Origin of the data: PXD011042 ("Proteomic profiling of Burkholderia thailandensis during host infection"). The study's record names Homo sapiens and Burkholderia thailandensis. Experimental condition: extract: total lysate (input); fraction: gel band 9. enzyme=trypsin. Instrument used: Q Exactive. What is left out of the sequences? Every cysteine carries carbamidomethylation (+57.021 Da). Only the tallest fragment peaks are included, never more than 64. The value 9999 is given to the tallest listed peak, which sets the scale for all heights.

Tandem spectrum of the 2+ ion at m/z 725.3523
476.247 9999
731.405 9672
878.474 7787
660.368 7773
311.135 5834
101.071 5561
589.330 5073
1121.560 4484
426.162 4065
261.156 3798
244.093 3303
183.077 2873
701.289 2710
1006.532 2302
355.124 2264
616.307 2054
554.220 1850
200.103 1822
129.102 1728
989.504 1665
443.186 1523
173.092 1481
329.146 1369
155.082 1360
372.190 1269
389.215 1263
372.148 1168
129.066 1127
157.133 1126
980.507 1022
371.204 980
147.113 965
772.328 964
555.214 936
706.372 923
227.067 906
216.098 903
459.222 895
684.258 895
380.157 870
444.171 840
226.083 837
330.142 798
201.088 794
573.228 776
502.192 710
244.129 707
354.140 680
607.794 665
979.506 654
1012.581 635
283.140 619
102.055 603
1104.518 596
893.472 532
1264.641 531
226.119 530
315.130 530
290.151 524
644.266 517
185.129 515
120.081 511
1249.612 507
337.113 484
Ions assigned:
147.113 → y1
261.156 → y2
389.215 → y3
476.247 → y4
589.330 → y5
660.368 → y6
731.405 → y7
878.474 → y8
1006.532 → y9
1121.560 → y10
1249.612 → y11
201.088 → b2
329.146 → b3
444.171 → b4
129.102 → y1-H2O
244.129 → y2-NH3
371.204 → y3-H2O
372.190 → y3-NH3
459.222 → y4-NH3
989.504 → y9-NH3
616.307 → y11-H2O++
183.077 → b2-H2O
311.135 → b3-H2O
426.162 → b4-H2O
554.220 → b5-H2O
701.289 → b6-H2O
772.328 → b7-H2O
102.055 → a1
173.092 → a2
157.133 → int AL-CO
185.129 → int AL
200.103 → int AQ
216.098 → int SQ
244.093 → int QD
290.151 → int FAA
315.130 → int AQD
330.142 → int SQN
443.186 → int AQDQ
101.071 → immonium Q
120.081 → immonium F
First choice: EAQDQFAALSQNK [99%]
Precursor mass error: +0.3 ppm
Intensity explained: 84%
Bond coverage: 11 of 12
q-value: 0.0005
From protein: Acetyl-CoA C-acetyltransferase family protein (C7S16_0894, A0AAW9D645)
Protein positions: 173-185
Organism: Burkholderia thailandensis
Measured neutral mass: 1448.690 Da